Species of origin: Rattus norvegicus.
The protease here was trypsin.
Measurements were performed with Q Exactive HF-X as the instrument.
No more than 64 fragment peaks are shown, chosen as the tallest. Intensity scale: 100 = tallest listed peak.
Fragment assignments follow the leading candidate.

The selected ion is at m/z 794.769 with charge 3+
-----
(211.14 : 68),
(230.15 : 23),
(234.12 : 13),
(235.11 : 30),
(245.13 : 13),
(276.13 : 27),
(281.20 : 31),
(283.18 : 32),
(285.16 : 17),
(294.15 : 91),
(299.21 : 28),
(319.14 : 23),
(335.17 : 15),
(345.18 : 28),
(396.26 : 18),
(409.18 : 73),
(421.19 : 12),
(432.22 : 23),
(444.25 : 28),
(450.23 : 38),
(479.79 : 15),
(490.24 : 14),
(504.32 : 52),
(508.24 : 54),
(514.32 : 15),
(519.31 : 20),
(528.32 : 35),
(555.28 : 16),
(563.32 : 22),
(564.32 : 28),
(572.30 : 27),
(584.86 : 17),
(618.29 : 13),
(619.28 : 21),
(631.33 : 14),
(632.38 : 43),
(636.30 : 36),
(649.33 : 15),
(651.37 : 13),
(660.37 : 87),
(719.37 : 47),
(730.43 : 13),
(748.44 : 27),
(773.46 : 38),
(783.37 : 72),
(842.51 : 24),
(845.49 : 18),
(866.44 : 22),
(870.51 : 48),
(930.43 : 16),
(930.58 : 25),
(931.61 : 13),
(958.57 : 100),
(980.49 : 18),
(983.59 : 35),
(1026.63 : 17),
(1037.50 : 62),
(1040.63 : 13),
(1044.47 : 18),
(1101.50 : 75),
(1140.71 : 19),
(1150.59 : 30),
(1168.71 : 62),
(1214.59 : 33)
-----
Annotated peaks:
y(2) +M[Oxidation]K: 294.15
y(3) +D: 409.18
y(4) +V: 508.24
y(5) +Q: 636.30
y(6) +F: 783.37
y(7) +F: 930.43
y(8) +N: 1044.47
y(9) +G: 1101.50
y(10) +I: 1214.59
b(3) +GKL: 299.21
b(4) +P: 396.26
b(8): 748.44
b(9) +P: 845.49
b(10) +L: 958.57
b(10)^2: 479.79
b(11)^2 +P: 528.32
b(12) +I: 1168.71
b(12)^2: 584.86
y(2)-64: 230.15
y(3)-64: 345.18
y(4)-18: 490.24
y(5)-64: 572.30
y(5)-18: 618.29
y(5)-17: 619.28
y(6)-64: 719.37
y(7)-64: 866.44
y(8)-64: 980.49
y(9)-64: 1037.50
y(10)-64: 1150.59
b(3)-18: 281.20
b(8)-18: 730.43
b(11)-18^2: 519.31
a(10): 930.58
a(12): 1140.71
int GNF: 319.14
int PGPTPL: 563.32
Best hit: GKLPPGPTPLPIIGNFFQVDM[Oxidation]K
Assignment confidence: 0.99
Chemical formula: C112H176N26O29S | Calculated monoisotopic mass: 2381.2817 Da | Backbone bonds with an ion: 15 of 21 | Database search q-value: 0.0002